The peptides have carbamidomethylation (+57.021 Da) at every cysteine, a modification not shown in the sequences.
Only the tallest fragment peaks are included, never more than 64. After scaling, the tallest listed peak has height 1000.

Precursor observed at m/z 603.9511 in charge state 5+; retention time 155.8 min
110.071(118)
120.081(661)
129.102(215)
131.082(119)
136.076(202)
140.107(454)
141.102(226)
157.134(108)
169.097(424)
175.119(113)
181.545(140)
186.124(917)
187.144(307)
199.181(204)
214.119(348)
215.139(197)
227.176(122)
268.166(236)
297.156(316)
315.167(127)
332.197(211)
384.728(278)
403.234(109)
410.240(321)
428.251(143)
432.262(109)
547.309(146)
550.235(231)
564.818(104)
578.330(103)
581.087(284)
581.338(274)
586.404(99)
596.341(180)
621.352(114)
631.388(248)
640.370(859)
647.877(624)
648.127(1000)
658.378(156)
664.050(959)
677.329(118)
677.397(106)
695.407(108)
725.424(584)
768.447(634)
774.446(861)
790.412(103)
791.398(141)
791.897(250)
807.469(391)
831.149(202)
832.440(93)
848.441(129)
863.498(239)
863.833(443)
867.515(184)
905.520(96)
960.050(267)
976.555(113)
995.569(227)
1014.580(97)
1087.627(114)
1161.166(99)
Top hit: NVTLPAVFK[+56.0262]APIRPDIVNFVHTNLRK
Match probability: 0.90
PTMs: propionylation on K9; Formula: C140H227N39O35; Monoisotopic mass: 3014.7182 Da; Error: +0.3 ppm; Intensity explained: 69%; Cleavages seen: 14 of 25; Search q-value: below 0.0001; Source protein: Large ribosomal subunit protein uL4 (RPL4, P36578); Species: Homo sapiens; Measured neutral mass: 3014.719 Da; Residues whose order the peaks leave open: N1-V2, P11-V17, T22-K26
Peak identities:
110.071,imm H
120.081,imm F
129.102,y1-H2O
141.102,int. PA-CO
169.097,int. PA
186.124,a2
187.144,int. TL-CO
214.119,b2
215.139,int. TL
268.166,int. PAV
297.156,b3-H2O
315.167,b3
332.197,int. FK[+56.0262]
384.728,y6 2+
403.234,int. FK[+56.0262]A
410.240,b4-H2O
428.251,b4
564.818,y9 2+
578.330,b6-H2O
596.341,b6
631.388,y5
640.370,y16 3+
664.050,y17 3+
677.397,b7-H2O
695.407,b7
725.424,y18 3+
768.447,y6
774.446,y19 3+
807.469,y20 3+
831.149,y21 3+
863.498,y22 3+
863.833,y22 3+ 13C
867.515,y7
960.050,y16 2+
995.569,y17 2+
1014.580,y8
1087.627,y18 2+
1161.166,y19 2+

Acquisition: The study covers Escherichia coli and Homo sapiens. Conditions of this sample: strain: A549; material: cells; treatment: no fixation; dose: 1 mM labeling reagent; time: 30 min labeling; medium: Ham's F-12K with 10% FBS. The digesting enzyme was trypsin. Recorded with HCD fragmentation (instrument: Orbitrap Eclipse).